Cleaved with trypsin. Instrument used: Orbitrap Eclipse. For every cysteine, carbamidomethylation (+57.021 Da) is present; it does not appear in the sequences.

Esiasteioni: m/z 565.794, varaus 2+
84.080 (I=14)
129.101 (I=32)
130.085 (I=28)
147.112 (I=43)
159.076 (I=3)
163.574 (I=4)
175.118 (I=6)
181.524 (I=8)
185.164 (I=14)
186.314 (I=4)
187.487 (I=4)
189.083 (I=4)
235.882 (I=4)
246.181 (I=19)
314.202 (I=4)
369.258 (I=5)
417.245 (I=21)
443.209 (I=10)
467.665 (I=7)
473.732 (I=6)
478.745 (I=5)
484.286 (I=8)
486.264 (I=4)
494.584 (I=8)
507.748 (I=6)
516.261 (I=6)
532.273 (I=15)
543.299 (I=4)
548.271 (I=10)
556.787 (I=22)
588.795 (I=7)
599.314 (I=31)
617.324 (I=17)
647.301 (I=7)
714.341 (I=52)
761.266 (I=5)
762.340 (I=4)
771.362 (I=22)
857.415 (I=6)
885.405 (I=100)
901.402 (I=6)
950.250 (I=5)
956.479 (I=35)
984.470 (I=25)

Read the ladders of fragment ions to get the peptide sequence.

Neutral precursor mass: 1129.573 Da, from m/z 565.794 at charge 2+.

y ladder as read from the C-terminus, with water plus a proton (19.018) as the base:
y1 147.112: +128.094 = K
y2 246.181: +99.069 = V
y4 417.245: +171.064 = a gap consistent with G + N
y5 532.273: +115.028 = a gap consistent with D
y6 647.301: +115.028 = D
MH+ exceeds the last y ion by 483.28, corresponding to residues left unassigned

b ions: N-terminus first, starting mass one proton (1.007):
b? 369.258: +368.251 = residues left unassigned
b? 484.286: +115.028 = D
b? 599.314: +115.028 = D
b? 714.341: +115.027 = a gap consistent with D
b? 771.362: +57.021 = G
b? 885.405: +114.043 = N
b? 984.470: +99.065 = V
Delta mass, final b ion to full peptide (MH+ minus water): 128.10 = K

These singly charged ions give only part of the sequence: <gap 368.251>DD<gap 115.027>GNVK.

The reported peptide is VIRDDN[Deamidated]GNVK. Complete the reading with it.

Gap 368.251 -> VIR (368.254)
Gap 115.027 -> N[Deamidated] (115.027)
Peptide mass: 1129.573 Da (calculated).

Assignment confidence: very high
Fragment ions:
* 147.112 = y1
* 246.181 = y2
* 417.245 = y4
* 532.273 = y5
* 647.301 = y6
* 516.261 = y9++
* 369.258 = b3
* 484.286 = b4
* 599.314 = b5
* 714.341 = b6
* 771.362 = b7
* 885.405 = b8
* 443.209 = b8++
* 984.470 = b9
* 129.101 = y1-H2O
* 130.085 = y1-NH3
* 901.402 = y8-NH3
* 507.748 = y9-NH3++
* 185.164 = a2
* 857.415 = a8
* 956.479 = a9
* 556.787 = precursor-H2O++
* 84.080 = immonium K-NH3